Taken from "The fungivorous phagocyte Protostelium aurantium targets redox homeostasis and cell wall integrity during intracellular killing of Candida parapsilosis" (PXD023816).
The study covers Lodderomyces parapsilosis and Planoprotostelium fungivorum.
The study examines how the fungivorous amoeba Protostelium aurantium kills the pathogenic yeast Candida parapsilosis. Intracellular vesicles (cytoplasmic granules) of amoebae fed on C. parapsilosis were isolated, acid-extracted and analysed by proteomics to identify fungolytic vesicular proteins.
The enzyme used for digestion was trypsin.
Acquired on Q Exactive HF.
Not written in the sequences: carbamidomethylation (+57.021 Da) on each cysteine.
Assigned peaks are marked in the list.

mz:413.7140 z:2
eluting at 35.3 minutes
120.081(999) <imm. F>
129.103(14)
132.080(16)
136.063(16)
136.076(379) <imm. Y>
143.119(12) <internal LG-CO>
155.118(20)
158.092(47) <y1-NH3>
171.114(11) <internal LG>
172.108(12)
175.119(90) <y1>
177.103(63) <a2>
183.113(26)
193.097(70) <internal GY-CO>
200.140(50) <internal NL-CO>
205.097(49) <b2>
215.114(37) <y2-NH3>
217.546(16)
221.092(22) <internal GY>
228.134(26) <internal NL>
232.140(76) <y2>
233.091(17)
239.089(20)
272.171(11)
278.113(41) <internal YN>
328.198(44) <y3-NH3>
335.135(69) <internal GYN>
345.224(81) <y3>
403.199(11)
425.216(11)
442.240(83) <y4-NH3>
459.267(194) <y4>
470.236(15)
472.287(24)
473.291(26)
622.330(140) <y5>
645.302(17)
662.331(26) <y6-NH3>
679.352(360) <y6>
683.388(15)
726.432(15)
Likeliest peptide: FGYNLGR
Assignment confidence: very high
Next best: nothing close
Modified residues: none | Precursor error: +0.1 ppm | Intensity explained: 91% | Bonds covered: 6 of 6 | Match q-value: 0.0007 | Protein: VWFA domain-containing protein (PROFUN_06232, A0A2P6NE45) | Position in protein: 252-258 | Protein's organism: Planoprotostelium fungivorum | Neutral mass: 825.413 Da | Order not fixed by the main ion series: none